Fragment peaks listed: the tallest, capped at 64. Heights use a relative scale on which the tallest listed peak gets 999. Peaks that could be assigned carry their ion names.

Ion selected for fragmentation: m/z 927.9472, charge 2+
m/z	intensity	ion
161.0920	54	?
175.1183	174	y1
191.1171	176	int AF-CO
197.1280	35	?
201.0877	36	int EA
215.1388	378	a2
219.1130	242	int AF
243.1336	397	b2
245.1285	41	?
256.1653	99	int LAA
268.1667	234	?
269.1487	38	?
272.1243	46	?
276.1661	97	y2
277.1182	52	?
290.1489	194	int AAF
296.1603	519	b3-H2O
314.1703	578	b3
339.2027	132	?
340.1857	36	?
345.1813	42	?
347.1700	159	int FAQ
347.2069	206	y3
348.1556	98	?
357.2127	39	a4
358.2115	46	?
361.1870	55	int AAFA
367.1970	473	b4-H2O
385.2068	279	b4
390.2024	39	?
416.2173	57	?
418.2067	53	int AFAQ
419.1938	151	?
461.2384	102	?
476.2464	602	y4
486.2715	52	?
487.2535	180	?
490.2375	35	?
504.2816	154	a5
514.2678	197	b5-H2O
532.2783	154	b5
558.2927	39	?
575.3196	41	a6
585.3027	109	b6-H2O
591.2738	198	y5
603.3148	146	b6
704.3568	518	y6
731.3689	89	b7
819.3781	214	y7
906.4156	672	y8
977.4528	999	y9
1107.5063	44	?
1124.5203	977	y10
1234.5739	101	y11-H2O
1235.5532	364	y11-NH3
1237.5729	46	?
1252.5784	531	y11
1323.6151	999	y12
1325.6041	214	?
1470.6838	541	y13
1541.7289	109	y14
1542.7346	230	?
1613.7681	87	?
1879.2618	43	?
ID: ELAAFAQFASDLDEATR
Est. probability: 0.99
Molecular formula: C81H123N21O29 | Calculated monoisotopic mass: 1853.8796 Da | Matched intensity: 85% | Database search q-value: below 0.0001 | Precursor neutral mass: 1853.880 Da

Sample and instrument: The protease here was trypsin. Tandem mass spectra were obtained on Q Exactive.